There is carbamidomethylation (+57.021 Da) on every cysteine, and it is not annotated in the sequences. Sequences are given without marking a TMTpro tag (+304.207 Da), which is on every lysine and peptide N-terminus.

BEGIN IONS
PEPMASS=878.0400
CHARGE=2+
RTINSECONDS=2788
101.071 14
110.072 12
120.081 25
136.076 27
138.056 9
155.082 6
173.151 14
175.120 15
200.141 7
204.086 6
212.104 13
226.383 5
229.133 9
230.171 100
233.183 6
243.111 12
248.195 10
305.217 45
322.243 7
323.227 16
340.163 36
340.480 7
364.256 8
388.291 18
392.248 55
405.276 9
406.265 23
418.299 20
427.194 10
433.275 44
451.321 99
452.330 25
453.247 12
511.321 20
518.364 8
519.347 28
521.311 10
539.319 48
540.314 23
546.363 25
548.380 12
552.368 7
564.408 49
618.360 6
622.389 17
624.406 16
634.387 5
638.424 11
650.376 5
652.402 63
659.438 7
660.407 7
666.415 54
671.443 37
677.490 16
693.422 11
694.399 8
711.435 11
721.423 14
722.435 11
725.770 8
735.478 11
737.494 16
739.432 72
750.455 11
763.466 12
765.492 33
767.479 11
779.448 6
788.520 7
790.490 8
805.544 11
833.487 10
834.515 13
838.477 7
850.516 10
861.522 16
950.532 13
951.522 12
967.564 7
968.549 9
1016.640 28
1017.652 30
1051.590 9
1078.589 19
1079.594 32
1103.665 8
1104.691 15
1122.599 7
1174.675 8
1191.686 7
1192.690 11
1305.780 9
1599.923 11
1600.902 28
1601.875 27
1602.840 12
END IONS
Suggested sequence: SFLSPNQILK
Match probability: 99%
Formula: C69[13C]14H137N15[15N]4O21; Monoisotopic mass: 1754.0588 Da; Share of listed intensity explained: 41%; Cleavages seen: 8 of 9; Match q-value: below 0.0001; From protein: ATP synthase peripheral stalk subunit OSCP, mitochondrial (Atp5po, Q9DB20); Location: 163-172; Precursor neutral mass: 1754.065 Da
Annotated peaks: immonium Q 101.07, immonium F 120.08, intact tag 305.22, int. PNQ 340.16, a1 364.26, b1 392.25, int. SPNQ 427.19, y1 451.32, int. PNQI 453.25, a2 511.32, b2-H2O 521.31, b2 539.32, y2 564.41, a3 624.41, b3-H2O 634.39, b3 652.40, y3 677.49, a4 711.44, b4-H2O 721.42, b4 739.43, y4-NH3 788.52, y4 805.54, b6 950.53, y6 1016.64, y6 iso1 1017.65, b7 1078.59, y7 1103.67, b8 1191.69

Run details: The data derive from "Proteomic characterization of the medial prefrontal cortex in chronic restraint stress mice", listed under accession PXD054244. Species of origin: Mus musculus. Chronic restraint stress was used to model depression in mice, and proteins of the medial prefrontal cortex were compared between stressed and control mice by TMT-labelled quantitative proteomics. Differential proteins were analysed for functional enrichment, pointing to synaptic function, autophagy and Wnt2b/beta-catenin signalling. Sample conditions: material: medial prefrontal cortex. Proteins were cut into peptides with trypsin. The instrument was Orbitrap Fusion Lumos.